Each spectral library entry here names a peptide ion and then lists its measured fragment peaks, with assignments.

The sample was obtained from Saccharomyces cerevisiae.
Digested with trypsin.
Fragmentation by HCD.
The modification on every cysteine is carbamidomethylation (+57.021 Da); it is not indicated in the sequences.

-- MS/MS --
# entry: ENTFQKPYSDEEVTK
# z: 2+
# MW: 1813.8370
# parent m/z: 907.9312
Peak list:
120.0812:43.5% imm. F
129.1028:16.7% y1-H2O
130.0868:5.2% y1-NH3
147.1136:15.7% y1
173.5047:42.1%
173.5142:11.0%
175.1198:12.4%
216.0993:7.3% a2
221.1295:4.4%
226.0834:5.2% b2-H2O
230.1511:6.9% y2-H2O
239.1519:9.6%
240.1359:10.9%
244.0943:9.1% b2
248.1622:25.6% y2
257.1626:8.0% int QK
261.1572:7.1%
276.1361:7.2% int FQ
277.1208:5.9%
312.1806:7.5%
320.1258:5.0%
322.1771:8.1%
327.1323:22.6% b3-H2O
345.1430:14.9% b3
347.2307:8.8% y3
374.2425:8.5%
379.1643:5.8%
446.2069:9.1%
456.1894:4.5%
474.2018:16.8% b4-H2O
476.2760:6.1% y4
492.2128:6.0% b4
535.2529:6.0%
537.3074:6.8%
546.2939:6.7%
598.3014:4.9% y10^2
602.2613:5.0% b5-H2O
605.3157:8.4% y5
620.2715:8.5% b5
643.3467:25.7%
648.3400:12.4%
649.2889:8.4%
721.2728:10.1% int PYSDEE
735.8634:5.9% y12^2
752.3990:8.4%
762.3797:4.4%
764.8773:7.6%
771.4031:5.5%
786.3886:8.9% y13^2
820.3387:6.2%
843.4061:5.1% y14^2
889.4526:6.2%
890.4625:15.3%
898.9259:40.5% precursor-H2O^2
974.1031:4.6%
974.4337:5.4%
1007.7879:4.5%
1049.4817:7.3% y9-H2O
1067.4950:100.0% y9
1195.5908:25.3% y10
1306.6250:6.0% y11-NH3
1323.6501:8.0% y11
1468.6292:7.2% b12
1567.7046:5.1% b13
Assignment confidence: 99%

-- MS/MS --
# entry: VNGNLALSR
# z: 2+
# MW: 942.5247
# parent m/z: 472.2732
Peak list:
84.0448:8.3%
84.0812:39.1%
86.0968:30.6% imm. L/I
87.0557:3.1% imm. N
88.0397:3.7%
101.0714:3.9%
101.1078:3.7%
102.0555:6.0%
104.0534:8.9%
110.0718:7.0%
119.0498:3.3%
120.0814:3.3%
129.0666:3.4%
129.1030:100.0%
130.0870:10.0%
136.0765:44.6%
141.1031:4.3%
147.1138:16.0%
169.0983:9.6%
172.0728:3.0%
172.1167:4.3%
173.5089:11.5%
175.1202:8.1% y1
183.1507:8.6%
186.1252:5.4% a2
187.0729:3.4%
187.1456:3.3%
197.0937:7.9% b2-NH3
199.1822:3.7%
204.1360:12.5%
207.1145:7.2%
210.1617:3.7%
214.1203:8.9% b2
215.1406:4.3%
217.1385:9.0%
228.1723:7.3%
244.1675:3.8%
258.1105:3.7%
260.1989:6.1%
262.1530:6.5% y2
275.2099:4.0%
301.1895:10.4%
316.1684:5.4%
319.1640:3.8%
323.1378:5.9%
358.2134:11.6% y3-NH3
375.2385:12.8% y3
400.2589:4.2%
436.2227:3.0%
446.2758:26.3% y4
547.3282:5.0%
559.3607:13.5% y5
585.3030:5.0%
618.3657:4.5%
656.3775:3.7% y6-NH3
673.4048:5.5% y6
684.3727:6.8%
715.4193:41.3%
730.4261:30.2% y7
809.4326:3.0%
810.4192:3.2%
827.4436:4.1% y8-NH3
844.4691:17.5% y8
855.4380:3.6%
Assignment confidence: 99%

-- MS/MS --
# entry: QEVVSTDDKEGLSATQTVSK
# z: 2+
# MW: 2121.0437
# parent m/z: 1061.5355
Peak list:
117.0028:2.8%
117.9487:2.9%
118.0043:3.5%
129.1033:3.5% y1-H2O
173.5064:29.1%
199.1453:2.7% int VV
230.1145:6.3% a2
234.1461:15.7% y2
240.0997:3.5% b2-H2O
241.0826:3.0% b2-NH3
258.1101:18.2% b2
333.2156:6.1% y3
339.1691:6.9% b3-H2O
340.1529:9.9% b3-NH3
357.1796:27.3% b3
434.2638:10.9% y4
438.2383:6.9% b4-H2O
439.2217:4.6% b4-NH3
456.2479:8.2% b4
562.3237:5.0% y5
663.3726:6.8% y6
671.3762:10.9%
692.4175:4.5%
706.3892:2.7%
734.4100:3.4% y7
741.3431:4.5% b7-H2O
758.9371:3.2%
759.3597:3.4% b7
759.4343:4.6%
787.4725:3.6%
821.4428:10.6% y8
833.9148:7.0% y16^2
877.9244:2.7%
883.4466:7.6% y17^2
883.5308:31.6%
883.9495:9.4% y17^2 isotope
886.4291:3.5% b17-H2O^2
914.5493:3.4%
932.9841:8.2% y18^2
933.4874:14.3% y18^2 isotope
938.4556:3.7%
943.5383:2.9%
991.5468:11.2% y10
997.5024:4.8% y19^2
1035.0128:3.2%
1043.5140:5.9%
1044.0205:8.6%
1044.5188:16.9%
1052.5306:37.9% precursor-H2O^2
1053.0261:100.0% precursor-NH3^2
1108.6487:4.1%
1118.5226:4.2%
1120.5868:10.6% y11
1248.6868:6.6% y12
1330.6929:3.3%
1337.7506:7.1%
1363.7141:8.9% y13
1415.7048:16.0%
1459.6985:4.5% b14
1478.7382:7.2% y14
1579.7858:5.3% y15
1580.8132:2.7%
1666.8235:13.5% y16
1765.8835:5.3% y17
Assignment confidence: 99%